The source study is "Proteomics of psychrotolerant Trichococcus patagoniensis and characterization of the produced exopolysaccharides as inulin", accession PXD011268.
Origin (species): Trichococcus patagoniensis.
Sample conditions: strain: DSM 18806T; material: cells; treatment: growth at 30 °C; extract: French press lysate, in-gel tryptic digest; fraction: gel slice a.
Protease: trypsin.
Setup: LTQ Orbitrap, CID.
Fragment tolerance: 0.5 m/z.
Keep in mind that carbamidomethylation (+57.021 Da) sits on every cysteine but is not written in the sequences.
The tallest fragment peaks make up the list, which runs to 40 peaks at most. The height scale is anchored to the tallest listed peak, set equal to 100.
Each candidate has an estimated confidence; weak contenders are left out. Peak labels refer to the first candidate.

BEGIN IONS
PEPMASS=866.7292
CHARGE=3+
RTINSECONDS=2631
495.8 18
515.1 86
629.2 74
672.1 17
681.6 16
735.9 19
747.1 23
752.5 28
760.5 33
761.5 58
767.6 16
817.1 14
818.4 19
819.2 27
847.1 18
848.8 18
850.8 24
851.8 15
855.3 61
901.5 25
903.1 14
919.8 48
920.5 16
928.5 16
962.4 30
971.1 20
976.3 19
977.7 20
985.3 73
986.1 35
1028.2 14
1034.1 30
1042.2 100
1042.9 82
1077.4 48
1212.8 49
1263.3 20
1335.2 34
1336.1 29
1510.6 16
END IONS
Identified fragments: y4 (515.1), y5 (629.2), b13-H2O 2+ (752.5), y6 (760.5), b13 2+ (761.5), y13 2+ (817.1), b14 2+ (819.2), y15-H2O 2+ (901.5), b16 2+ (919.8), y8 (962.4), y16 2+ or b17-H2O 2+ (976.3), b17 2+ (985.3), b18 2+ (1042.2), y9 (1077.4), b21 2+ (1212.8), y10 (1263.3)
Candidates:
- YKGLGEMDAEQLWDTTMNPENR | 90%
Mods: none | Formula: C110H168N30O39S2 | Theoretical neutral mass: 2597.1526 Da | Precursor error: +5.1 ppm | Matched intensity: 55% | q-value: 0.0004 | Source protein: DNA gyrase subunit B (gyrB, A0A2T5IIJ3) | Order taken from the database: Y1-A9, E10-L12, P19-N21